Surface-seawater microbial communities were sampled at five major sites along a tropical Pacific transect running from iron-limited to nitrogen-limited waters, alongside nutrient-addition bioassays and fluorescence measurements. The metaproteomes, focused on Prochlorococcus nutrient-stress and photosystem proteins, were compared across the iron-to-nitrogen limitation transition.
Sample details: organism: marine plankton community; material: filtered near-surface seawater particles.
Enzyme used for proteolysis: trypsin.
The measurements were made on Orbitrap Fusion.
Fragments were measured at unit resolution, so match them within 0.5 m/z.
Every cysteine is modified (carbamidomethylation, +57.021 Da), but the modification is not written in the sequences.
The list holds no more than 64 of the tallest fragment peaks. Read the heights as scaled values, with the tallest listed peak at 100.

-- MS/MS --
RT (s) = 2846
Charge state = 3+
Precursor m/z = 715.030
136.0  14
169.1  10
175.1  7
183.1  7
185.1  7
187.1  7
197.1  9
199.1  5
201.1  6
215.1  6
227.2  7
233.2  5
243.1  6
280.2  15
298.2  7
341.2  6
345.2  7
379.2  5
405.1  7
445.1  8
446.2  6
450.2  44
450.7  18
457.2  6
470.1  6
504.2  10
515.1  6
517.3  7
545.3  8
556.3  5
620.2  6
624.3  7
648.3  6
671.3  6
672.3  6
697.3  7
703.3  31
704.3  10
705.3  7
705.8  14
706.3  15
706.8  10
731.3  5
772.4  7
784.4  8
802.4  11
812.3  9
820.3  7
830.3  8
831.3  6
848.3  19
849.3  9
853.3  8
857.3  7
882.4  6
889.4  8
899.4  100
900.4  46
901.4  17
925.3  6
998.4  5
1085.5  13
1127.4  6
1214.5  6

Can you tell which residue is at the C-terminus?
The residue is arginine (R).

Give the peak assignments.
175.1: y1+; 187.1: b2-H2O+; 345.2: y3+; 405.1: b4+; 450.2: y9++; 504.2: b5+; 517.3: y5+; 648.3: y13++; 671.3: b14++; 703.3: y7+; 704.3: y7+ 13C; 784.4: y8-H2O+; 802.4: y8+; 830.3: b9-H2O+; 831.3: b9-H2O+ 13C; 848.3: b9+; 882.4: y9-NH3+; 899.4: y9+; 900.4: y9+ 13C; 998.4: y10+; 1085.5: y11+; 1127.4: b12-H2O+

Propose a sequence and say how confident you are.
GM[Oxidation]EAVDTGAPISVPVGEATLGR
Chance of being right: 0.99